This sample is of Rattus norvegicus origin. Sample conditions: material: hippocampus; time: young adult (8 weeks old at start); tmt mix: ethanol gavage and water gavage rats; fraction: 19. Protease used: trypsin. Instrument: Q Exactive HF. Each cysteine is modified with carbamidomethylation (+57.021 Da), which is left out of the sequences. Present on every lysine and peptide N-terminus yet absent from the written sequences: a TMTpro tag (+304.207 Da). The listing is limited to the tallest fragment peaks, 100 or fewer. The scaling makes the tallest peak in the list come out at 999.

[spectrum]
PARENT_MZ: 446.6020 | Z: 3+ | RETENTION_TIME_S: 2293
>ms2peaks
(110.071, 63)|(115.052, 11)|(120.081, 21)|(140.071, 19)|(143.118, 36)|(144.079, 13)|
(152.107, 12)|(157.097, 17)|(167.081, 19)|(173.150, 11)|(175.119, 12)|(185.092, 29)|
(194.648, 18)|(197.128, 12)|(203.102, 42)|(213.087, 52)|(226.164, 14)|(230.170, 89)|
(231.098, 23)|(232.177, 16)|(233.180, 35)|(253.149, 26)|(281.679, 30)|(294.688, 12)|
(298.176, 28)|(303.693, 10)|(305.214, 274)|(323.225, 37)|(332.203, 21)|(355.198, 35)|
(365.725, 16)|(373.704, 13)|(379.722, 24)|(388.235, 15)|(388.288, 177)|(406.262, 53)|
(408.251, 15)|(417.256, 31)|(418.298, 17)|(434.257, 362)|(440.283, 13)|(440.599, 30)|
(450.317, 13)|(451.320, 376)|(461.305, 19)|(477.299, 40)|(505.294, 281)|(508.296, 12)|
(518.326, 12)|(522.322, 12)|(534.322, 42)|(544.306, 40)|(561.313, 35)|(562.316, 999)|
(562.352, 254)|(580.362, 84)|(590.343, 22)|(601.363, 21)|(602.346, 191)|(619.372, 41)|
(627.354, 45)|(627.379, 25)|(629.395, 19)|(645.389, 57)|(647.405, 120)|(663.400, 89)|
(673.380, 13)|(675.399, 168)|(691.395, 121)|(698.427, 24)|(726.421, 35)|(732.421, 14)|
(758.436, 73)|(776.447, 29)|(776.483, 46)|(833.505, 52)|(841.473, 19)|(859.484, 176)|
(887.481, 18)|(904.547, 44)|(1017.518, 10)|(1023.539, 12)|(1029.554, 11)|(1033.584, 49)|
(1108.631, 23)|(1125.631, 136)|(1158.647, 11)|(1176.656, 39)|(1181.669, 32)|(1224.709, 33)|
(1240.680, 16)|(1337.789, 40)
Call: DAAPVEK - weak
Fragment assignments: 451.320 (y1) | 226.164 (y1^2) | 580.362 (y2) | 776.483 (y4) | 562.316 (b3) | 758.436 (b5) | 887.481 (b6) | 562.352 (y2-18) | 281.679 (y2-18^2) | 544.306 (b3-18) | 534.322 (a3) | 859.484 (a6) | 440.599 (p-18^3) | 1337.789 (p) | 305.214 (tag ion)